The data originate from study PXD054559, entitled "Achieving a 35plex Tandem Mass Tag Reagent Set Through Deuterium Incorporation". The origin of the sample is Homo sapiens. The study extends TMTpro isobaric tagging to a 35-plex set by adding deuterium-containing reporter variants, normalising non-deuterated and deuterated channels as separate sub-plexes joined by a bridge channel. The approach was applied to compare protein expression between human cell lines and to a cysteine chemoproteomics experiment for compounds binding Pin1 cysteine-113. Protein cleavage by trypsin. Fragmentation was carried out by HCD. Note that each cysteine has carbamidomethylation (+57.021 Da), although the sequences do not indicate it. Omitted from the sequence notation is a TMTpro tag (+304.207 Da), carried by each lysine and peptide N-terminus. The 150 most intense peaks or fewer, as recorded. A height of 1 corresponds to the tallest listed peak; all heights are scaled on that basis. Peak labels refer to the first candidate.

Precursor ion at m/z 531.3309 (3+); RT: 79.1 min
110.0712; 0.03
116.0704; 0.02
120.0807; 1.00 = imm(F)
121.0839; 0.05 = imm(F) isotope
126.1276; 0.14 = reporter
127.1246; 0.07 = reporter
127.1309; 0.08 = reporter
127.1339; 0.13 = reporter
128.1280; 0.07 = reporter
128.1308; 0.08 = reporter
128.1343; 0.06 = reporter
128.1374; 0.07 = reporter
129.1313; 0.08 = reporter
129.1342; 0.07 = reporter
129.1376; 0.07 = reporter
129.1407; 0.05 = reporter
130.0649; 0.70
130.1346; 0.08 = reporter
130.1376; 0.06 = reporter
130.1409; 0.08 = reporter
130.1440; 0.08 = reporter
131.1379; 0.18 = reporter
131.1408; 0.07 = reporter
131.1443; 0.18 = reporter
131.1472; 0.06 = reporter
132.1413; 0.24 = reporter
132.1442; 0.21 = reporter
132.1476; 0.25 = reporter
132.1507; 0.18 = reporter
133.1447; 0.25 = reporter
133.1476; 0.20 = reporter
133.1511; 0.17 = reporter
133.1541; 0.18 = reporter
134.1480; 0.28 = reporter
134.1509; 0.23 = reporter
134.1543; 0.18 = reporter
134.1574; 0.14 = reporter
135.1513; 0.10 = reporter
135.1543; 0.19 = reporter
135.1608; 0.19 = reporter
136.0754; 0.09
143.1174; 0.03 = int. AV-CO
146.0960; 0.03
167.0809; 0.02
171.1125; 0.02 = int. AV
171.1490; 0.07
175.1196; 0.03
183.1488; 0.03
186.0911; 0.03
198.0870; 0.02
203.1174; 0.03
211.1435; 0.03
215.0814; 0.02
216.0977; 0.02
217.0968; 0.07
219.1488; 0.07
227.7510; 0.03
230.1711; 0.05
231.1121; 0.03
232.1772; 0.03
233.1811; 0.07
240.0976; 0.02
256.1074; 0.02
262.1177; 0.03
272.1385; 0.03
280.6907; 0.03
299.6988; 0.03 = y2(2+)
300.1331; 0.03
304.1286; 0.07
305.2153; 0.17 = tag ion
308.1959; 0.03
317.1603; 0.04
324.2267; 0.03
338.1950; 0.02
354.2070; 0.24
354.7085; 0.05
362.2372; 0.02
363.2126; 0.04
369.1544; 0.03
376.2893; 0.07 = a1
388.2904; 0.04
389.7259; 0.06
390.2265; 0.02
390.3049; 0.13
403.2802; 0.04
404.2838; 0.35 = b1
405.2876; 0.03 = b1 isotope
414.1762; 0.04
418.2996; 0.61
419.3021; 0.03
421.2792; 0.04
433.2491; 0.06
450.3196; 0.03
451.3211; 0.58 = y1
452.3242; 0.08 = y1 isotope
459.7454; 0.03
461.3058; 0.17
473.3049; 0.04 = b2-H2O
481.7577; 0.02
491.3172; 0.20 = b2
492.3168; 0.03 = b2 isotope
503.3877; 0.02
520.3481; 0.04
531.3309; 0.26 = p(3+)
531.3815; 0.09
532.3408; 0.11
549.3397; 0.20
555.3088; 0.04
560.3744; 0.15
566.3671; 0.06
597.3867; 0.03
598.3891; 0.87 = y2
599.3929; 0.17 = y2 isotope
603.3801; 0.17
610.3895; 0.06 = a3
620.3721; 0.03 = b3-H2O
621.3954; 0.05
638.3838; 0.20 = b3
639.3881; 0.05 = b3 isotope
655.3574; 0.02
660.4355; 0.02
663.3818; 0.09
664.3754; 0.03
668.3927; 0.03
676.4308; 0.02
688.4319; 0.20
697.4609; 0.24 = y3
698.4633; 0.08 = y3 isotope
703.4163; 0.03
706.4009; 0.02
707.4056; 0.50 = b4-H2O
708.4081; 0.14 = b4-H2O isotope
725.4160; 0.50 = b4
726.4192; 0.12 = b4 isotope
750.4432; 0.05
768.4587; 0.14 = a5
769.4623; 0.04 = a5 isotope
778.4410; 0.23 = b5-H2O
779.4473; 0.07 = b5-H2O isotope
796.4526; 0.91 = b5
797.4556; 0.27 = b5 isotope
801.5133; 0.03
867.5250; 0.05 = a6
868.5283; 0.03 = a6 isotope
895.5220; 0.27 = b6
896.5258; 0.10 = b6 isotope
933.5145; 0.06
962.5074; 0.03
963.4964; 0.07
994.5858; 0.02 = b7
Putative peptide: VSFSAVVFK (prob. 99%)
Mods: only the fixed ones | Elemental formula: C64[13C]14H124N12[15N]4O18 | Precursor mass error: +4.9 ppm | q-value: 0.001 | Source protein: Fermitin family homolog 1 (FERMT1, Q9BQL6) | Location: 111-119 | Measured neutral mass: 1590.971 Da | Order taken from the database: none